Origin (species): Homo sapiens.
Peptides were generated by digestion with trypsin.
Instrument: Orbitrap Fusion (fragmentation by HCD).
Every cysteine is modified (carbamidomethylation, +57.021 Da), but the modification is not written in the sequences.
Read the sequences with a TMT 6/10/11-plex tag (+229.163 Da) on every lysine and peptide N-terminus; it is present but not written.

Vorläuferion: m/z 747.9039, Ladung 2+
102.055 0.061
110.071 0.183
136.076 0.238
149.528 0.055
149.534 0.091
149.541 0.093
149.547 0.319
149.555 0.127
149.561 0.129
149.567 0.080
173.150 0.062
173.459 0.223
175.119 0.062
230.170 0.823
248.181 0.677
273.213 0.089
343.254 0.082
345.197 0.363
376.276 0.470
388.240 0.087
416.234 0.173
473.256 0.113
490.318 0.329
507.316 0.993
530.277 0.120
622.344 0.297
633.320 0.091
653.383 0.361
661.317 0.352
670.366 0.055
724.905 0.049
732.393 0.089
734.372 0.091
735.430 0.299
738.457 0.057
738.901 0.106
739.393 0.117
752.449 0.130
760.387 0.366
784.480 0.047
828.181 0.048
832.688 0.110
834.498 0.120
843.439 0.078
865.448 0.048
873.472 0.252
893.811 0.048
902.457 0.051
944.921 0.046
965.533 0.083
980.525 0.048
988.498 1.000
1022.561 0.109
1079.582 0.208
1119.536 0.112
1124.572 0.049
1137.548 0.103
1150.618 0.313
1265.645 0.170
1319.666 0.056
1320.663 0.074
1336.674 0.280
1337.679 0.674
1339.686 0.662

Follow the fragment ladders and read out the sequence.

Since the precursor at m/z 747.9039 has charge 2+, its neutral mass is 1493.793 Da.

y series, read from the C-terminus, beginning at water plus a proton (19.018):
y1 376.276: +357.258 = K(+229.16)
y2 507.316: +131.040 = M
y3 622.344: +115.028 = D
y4 735.430: +113.086 = L/I
y5 834.498: +99.068 = V
y6 965.533: +131.035 = M
y7 1022.561: +57.028 = G
y8 1079.582: +57.021 = G
y9 1150.618: +71.036 = A
From the last y ion to the intact peptide (MH+): 344.18 = D with the terminal +229.16

b series (read from the N-terminus; start 1.007, a proton):
b1 345.197: +344.190 = D with the terminal +229.16
b2 416.234: +71.037 = A
b3 473.256: +57.022 = G
b4 530.277: +57.021 = G
b5 661.317: +131.040 = M
b6 760.387: +99.070 = V
b7 873.472: +113.085 = L/I
b8 988.498: +115.026 = D
b9 1119.536: +131.038 = M
What remains between the final b ion and the whole peptide (MH+, less water)? 357.25 = K(+229.16)

Record: peptide DAGGMVIDMK, matched; mass 1493.799 Da, calculated. Note that the steps do not separate L from I.

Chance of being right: 99%
Fragment matches:
988.50  b8
507.32  y2
230.17  cleaved tag
376.28  y1
760.39  b6
345.20  b1
661.32  b5
1150.62  y9
735.43  y4
622.34  y3
873.47  b7
1079.58  y8
416.23  b2
530.28  b4
834.50  y5
739.39  precursor-NH3++
473.26  b3
1119.54  b9
1022.56  y7
738.90  precursor-H2O++
633.32  a5
732.39  a6
388.24  a2
965.53  y6